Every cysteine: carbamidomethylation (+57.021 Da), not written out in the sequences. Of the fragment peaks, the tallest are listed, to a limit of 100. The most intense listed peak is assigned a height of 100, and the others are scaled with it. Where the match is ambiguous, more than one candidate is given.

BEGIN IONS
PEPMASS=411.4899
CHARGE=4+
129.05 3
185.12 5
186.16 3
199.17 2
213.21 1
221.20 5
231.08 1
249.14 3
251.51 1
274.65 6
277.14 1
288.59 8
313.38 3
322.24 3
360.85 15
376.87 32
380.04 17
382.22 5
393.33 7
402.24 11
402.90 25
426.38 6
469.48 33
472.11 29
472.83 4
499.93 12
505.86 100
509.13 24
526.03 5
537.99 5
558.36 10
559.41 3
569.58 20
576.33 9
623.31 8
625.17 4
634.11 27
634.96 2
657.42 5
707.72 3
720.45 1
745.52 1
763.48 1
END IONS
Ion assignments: y6^2 376.87, y10^3 380.04, b7^2 382.22, y8^2 469.48, y12^3 472.11, y13^3 505.86, y9^2 526.03, y10^2 569.58, b5-NH3 576.33, y11^2 634.11, y12^2 707.72, b7 763.48
Peptide candidates:
* KTFESIGKPLPNRR: 99%
Calculated mass: 1641.9315 Da
Error: -0.6 ppm
Bond coverage: 8 of 13
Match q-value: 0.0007
Order taken from the database: P9-R14

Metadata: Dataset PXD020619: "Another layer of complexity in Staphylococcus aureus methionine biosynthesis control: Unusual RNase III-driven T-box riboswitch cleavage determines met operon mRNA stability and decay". Source organism: Staphylococcus aureus subsp. aureus str. Newman. Conditions of this sample: strain: Newman; material: cells; medium: chemically defined medium without methionine; treatment: methionine addition after methionine deprivation; dose: 10 mM methionine. Protease: trypsin. Fragments were measured at unit resolution, so match them within 0.5 m/z.